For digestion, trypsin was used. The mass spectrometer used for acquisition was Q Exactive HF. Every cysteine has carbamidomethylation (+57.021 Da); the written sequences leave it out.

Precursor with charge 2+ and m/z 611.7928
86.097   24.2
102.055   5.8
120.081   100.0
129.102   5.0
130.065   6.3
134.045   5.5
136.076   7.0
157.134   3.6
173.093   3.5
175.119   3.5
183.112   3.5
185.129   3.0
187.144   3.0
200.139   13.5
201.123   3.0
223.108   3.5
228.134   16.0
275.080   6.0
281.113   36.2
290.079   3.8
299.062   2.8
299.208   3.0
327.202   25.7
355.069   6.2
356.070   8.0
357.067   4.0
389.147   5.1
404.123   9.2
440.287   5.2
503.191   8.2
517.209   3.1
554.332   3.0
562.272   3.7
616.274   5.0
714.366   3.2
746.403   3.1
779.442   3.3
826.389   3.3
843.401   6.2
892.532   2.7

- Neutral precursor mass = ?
  It is 1221.571 Da, since (m/z − 1.00728) × 2 gives that value.

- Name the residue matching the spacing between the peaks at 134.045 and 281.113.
  Observed 147.068, residue mass 147.068, matched to phenylalanine (F).

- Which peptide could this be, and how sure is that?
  {"NLVINCEVFD": "almost certain, 99%"}

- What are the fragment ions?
  134.045 y1 | 281.113 y2 | 228.134 b2 | 327.202 b3 | 440.287 b4 | 554.332 b5 | 714.366 b6 | 843.401 b7 | 200.139 a2 | 299.208 a3 | 275.080 NC internal | 290.079 CE internal | 389.147 CEV internal | 404.123 NCE internal | 503.191 NCEV internal | 517.209 INCE internal | 86.097 L/I immonium | 102.055 E immonium | 120.081 F immonium

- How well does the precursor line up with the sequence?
  The deviation from the calculated m/z of 611.7923 is +0.9 ppm.

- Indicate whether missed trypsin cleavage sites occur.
  There are none.

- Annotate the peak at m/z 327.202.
  The ion b3 accounts for m/z 327.202: the first 3 residues (NLV), charge 1+.

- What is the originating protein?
  Histidine-rich glycoprotein (HRG, P04196), residues 236 to 245.